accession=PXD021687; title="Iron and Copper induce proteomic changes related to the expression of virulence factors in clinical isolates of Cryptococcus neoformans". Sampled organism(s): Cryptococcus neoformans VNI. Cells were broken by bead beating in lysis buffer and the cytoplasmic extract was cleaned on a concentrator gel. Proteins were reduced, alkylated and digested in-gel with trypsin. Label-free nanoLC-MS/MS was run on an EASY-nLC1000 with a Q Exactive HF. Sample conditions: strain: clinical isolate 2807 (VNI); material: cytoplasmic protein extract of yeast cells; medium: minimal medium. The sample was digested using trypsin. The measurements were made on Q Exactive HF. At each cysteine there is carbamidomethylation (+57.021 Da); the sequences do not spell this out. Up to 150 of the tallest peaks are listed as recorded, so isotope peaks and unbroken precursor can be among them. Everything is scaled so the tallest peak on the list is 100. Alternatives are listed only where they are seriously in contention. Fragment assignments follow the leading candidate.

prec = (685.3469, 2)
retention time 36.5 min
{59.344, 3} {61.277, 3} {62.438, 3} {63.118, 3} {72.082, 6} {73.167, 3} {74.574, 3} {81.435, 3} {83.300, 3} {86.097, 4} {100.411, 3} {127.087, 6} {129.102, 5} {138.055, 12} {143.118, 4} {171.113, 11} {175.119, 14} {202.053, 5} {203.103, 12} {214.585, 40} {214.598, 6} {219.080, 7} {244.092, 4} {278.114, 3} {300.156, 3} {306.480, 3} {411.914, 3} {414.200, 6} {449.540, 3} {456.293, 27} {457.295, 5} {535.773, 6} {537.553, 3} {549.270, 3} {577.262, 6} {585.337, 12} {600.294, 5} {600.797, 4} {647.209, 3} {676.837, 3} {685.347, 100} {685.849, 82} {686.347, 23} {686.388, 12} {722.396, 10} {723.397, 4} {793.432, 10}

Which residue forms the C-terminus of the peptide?
R = arginine.

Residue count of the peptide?
Peptide length = 12 residues.

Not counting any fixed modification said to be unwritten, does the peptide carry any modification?
Nope.

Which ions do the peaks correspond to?
| m/z | ion |
|---|---|
| 175.119 | y1+ |
| 456.293 | y4+ |
| 585.337 | y5+ |
| 722.396 | y6+ |
| 793.432 | y7+ |
| 535.773 | y9++ |
| 600.294 | y10++ |
| 171.113 | b2+ |
| 300.156 | b3+ |
| 414.200 | b4+ |
| 577.262 | b5+ |
| 143.118 | a2+ |
| 549.270 | a5+ |
| 676.837 | precursor-NH3++ |
| 685.347 | precursor++ |
| 244.092 | internal EN |
| 278.114 | internal NY |
| 72.082 | imm. V |
| 86.097 | imm. L/I |
| 457.295 | y4+ M+1 |
| 600.797 | y10++ M+1 |
| 685.849 | precursor++ M+1 |
| 686.347 | precursor++ M+2 |
| 723.397 | y6+ M+1 |

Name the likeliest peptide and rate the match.
VAENYAHEPALR
P(correct): 99%

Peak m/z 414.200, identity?
That's b4+ at m/z 414.200, in other words the first 4 residues (VAEN), charge 1+.

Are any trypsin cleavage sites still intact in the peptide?
The peptide contains none.

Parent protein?
NAD-binding Rossmann fold oxidoreductase (CNAG_02117, J9VMJ0), residues 136 to 147.

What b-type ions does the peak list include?
b2, b3, b4 and b5.